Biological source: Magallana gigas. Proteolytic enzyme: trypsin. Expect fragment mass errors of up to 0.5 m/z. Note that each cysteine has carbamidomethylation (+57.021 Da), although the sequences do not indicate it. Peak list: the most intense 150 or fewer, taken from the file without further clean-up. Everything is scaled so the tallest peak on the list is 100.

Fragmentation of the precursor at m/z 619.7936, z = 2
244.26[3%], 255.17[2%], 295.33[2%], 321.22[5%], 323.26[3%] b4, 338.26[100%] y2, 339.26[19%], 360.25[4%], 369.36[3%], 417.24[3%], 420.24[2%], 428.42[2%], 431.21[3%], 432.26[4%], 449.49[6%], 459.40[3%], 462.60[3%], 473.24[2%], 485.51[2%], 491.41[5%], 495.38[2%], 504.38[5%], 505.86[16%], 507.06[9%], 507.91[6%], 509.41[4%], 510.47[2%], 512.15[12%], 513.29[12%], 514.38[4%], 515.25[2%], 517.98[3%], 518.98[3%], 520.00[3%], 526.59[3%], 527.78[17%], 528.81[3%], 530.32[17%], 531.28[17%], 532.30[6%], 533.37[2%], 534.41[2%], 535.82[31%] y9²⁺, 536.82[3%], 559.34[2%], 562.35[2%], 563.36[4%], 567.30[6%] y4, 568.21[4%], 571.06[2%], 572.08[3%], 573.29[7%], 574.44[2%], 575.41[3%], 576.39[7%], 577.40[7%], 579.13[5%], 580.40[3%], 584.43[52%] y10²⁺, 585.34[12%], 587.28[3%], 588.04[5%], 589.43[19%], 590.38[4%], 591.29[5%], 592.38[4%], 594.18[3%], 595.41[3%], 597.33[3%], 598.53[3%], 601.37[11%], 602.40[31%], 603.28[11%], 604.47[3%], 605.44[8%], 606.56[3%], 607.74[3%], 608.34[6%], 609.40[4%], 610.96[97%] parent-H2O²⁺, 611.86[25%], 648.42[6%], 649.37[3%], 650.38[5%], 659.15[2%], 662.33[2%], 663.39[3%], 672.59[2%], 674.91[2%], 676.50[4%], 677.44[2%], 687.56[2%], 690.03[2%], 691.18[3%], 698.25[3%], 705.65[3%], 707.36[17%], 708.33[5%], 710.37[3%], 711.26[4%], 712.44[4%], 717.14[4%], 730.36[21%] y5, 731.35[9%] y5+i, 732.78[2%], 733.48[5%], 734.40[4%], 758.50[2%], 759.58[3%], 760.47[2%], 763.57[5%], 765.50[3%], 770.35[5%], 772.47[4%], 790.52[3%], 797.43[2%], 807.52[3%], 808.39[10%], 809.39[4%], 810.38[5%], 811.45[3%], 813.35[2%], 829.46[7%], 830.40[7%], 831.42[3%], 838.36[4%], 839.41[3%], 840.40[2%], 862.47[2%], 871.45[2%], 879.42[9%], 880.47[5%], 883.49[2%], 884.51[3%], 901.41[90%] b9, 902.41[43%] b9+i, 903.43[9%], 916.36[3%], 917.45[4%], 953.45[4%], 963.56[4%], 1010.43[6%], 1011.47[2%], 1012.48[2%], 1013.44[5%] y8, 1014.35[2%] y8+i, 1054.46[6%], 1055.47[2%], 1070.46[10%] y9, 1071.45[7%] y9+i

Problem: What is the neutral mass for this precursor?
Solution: 1237.573 Da, calculated as (m/z − 1.00728) × 2.

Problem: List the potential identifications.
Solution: APGPSVYNDYR, 99%